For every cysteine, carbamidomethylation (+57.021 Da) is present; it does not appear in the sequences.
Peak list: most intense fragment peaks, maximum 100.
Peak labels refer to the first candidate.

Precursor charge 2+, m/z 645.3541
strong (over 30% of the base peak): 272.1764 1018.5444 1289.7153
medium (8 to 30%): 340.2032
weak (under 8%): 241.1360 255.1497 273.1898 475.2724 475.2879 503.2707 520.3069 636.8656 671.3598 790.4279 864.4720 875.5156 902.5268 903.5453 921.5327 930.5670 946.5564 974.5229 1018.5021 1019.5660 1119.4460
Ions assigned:
- 272.18: y2 +PR
- 671.36: y6
- 790.43: b7
- 1018.54: b9 +LD
- 255.15: y2-NH3
- 340.20: b3-NH3
- 503.27: b4-NH3
Potential peptides:
1. TRVYVGNLDPR, 0.90
Mods: none
Precursor mass error: +3.8 ppm
Cleavages seen: 3 of 10
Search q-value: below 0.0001
Neutral mass: 1288.694 Da

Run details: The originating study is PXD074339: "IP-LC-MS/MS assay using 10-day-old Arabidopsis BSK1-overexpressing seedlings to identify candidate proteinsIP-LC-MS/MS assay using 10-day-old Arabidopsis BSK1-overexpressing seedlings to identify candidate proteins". The origin of the sample is Arabidopsis thaliana. Sample details: material: seedlings; time: 10 days; extract: anti-GFP immunoprecipitation. Cleavage enzyme: trypsin. These are CID spectra acquired on timsTOF Pro.